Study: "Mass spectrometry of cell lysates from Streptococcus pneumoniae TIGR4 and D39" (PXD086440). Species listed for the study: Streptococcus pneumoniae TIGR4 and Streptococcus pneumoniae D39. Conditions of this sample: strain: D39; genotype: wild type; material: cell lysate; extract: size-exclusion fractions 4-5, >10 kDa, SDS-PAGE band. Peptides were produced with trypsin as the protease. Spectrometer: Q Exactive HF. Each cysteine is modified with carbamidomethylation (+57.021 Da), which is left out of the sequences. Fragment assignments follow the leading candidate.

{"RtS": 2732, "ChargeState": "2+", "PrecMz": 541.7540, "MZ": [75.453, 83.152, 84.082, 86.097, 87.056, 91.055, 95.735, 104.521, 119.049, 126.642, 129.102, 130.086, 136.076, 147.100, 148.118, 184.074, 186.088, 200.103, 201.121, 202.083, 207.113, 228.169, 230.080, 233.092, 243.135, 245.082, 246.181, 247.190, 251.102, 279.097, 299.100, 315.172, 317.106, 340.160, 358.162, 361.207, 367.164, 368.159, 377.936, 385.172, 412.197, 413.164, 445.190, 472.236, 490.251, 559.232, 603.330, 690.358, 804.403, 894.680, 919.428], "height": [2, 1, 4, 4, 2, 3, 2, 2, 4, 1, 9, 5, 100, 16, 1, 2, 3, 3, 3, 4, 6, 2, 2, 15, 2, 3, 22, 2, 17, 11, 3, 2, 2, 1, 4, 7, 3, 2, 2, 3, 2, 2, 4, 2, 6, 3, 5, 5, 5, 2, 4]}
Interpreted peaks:
* 246.181 = y2 +VK
* 361.207 = y3 +D
* 490.251 = y4 +E
* 603.330 = y5 +L
* 690.358 = y6 +S
* 804.403 = y7 +N
* 919.428 = y8 +D
* 279.097 = b2 +YD
* 129.102 = y1-H2O
* 130.086 = y1-NH3
* 228.169 = y2-H2O
* 472.236 = y4-H2O
* 251.102 = a2
* 201.121 = int. SL
* 202.083 = int. NS
* 299.100 = int. DNS-H2O
* 317.106 = int. DNS
* 358.162 = int. LED
* 445.190 = int. SLED
* 84.082 = imm. K-NH3
* 86.097 = imm. L/I
* 87.056 = imm. N
* 136.076 = imm. Y
Candidate: YDNSLEDVK [99%]
Monoisotopic mass: 1081.4928 Da
Precursor error: +0.6 ppm
Matched intensity: 71%
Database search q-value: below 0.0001
From protein: UDP-glucose 6-dehydrogenase (cps2K, Q9ZIH8)